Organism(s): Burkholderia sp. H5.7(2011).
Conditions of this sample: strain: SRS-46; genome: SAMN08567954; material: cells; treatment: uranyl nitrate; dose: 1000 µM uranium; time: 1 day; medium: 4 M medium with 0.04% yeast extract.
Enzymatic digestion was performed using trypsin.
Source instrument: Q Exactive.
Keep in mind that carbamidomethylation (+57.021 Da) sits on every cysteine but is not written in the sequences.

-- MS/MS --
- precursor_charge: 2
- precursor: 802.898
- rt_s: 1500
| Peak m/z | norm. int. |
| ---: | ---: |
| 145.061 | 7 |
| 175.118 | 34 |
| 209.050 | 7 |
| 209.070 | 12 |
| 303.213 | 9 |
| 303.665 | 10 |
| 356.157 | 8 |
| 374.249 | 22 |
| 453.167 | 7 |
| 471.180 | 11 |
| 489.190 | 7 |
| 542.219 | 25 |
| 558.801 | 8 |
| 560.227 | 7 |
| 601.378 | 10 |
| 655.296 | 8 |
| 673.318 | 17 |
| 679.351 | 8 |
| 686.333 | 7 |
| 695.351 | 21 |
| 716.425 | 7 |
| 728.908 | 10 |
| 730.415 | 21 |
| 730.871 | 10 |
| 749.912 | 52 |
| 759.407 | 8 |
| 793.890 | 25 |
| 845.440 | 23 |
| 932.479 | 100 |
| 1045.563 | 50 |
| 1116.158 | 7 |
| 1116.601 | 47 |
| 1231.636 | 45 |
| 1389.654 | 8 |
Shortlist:
* SGAGTDALSDEQVAKR (prob. 99%)
Modified residues: none | Elemental formula: C64H109N21O27 | Calculated mass: 1603.7802 Da | Bond coverage: 12 of 15 | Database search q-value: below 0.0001 | Residues the ladder does not order: S1-G2, G4-T5, Q12-V13
Peaks accounted for:
175.118,y1
303.213,y2
374.249,y3
601.378,y5
730.415,y6
845.440,y7
932.479,y8
1045.563,y9
1116.601,y10
558.801,y10^2
1231.636,y11
695.351,y13^2
730.871,y14^2
145.061,b2
489.190,b6
560.227,b7
673.318,b8
356.157,b5-H2O
471.180,b6-H2O
542.219,b7-H2O
655.296,b8-H2O
793.890,precursor-H2O^2